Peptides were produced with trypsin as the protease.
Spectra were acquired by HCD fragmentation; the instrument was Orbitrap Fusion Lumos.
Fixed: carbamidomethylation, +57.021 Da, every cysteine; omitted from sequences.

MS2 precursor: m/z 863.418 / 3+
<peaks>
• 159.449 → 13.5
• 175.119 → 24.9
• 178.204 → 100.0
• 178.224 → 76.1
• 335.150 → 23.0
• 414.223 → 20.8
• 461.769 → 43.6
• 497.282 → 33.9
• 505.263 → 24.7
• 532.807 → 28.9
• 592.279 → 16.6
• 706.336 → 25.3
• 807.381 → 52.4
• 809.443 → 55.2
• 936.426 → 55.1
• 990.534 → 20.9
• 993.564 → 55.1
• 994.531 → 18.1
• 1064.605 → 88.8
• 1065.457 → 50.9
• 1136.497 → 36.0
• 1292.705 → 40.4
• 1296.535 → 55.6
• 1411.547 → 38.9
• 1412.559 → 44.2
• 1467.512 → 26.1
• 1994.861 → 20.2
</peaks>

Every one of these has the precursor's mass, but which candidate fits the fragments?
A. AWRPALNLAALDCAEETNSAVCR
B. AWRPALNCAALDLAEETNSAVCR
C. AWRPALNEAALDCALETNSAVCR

AWRPALNLAALDCAEETNSAVCR (A).

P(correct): 99%
Peak annotations: 175.119 (y1) | 335.150 (y2) | 414.223 (b3) | 461.769 (b8²⁺) | 497.282 (b9²⁺) | 505.263 (y4) | 532.807 (b10²⁺) | 592.279 (y5) | 706.336 (y6) | 807.381 (y7) | 809.443 (b7) | 936.426 (y8) | 993.564 (b9) | 1064.605 (b10) | 1065.457 (y9) | 1136.497 (y10) | 1292.705 (b12) | 1296.535 (y11) | 1411.547 (y12) | 1412.559 (y12 iso1)